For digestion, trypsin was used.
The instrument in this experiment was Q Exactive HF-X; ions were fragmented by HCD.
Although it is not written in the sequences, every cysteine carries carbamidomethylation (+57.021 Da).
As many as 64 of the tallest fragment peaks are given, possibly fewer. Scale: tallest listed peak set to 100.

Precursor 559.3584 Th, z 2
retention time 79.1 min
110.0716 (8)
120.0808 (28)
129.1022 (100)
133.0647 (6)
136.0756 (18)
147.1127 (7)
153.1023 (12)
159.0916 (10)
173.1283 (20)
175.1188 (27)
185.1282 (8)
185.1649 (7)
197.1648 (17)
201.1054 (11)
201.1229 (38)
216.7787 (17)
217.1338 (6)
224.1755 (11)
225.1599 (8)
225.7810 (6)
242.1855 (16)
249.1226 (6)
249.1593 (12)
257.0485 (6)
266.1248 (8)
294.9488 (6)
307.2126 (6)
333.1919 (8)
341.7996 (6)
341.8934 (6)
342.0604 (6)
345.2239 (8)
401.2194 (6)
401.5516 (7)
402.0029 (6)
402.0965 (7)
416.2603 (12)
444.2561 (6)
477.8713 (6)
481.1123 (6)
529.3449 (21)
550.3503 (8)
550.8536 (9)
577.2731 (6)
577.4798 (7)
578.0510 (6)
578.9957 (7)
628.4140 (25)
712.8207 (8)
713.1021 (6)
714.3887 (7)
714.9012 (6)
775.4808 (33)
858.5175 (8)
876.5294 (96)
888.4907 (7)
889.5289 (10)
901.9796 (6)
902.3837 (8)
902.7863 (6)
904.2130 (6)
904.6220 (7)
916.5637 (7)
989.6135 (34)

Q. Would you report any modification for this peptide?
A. Nope.

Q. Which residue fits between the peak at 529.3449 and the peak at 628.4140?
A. The gap equals 99.0691 and corresponds to valine (V), which has a residue mass of 99.0684.

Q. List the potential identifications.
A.
- KLTFVLAGIR, 99%

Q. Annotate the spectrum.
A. {"F immonium": 120.0808, "y1": 175.1188, "internal LA": 185.1282, "b2-H2O": 224.1755, "b2-NH3": 225.1599, "b2": 242.1855, "internal TF": 249.1226, "y3": 345.2239, "y4": 416.2603, "y5": 529.3449, "precursor-H2O++": 550.3503, "precursor-H2O++ isotope": 550.8536, "y6": 628.4140, "y7": 775.4808, "y8-H2O": 858.5175, "y8": 876.5294, "y9": 989.6135}

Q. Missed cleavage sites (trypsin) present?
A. 1 skipped, after K1.

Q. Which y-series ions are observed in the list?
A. y1, y3, y4, y5, y6, y7, y8 and y9.

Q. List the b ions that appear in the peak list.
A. b2.

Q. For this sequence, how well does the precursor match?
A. That is an error of +0.3 ppm, since the calculated m/z is 559.3582.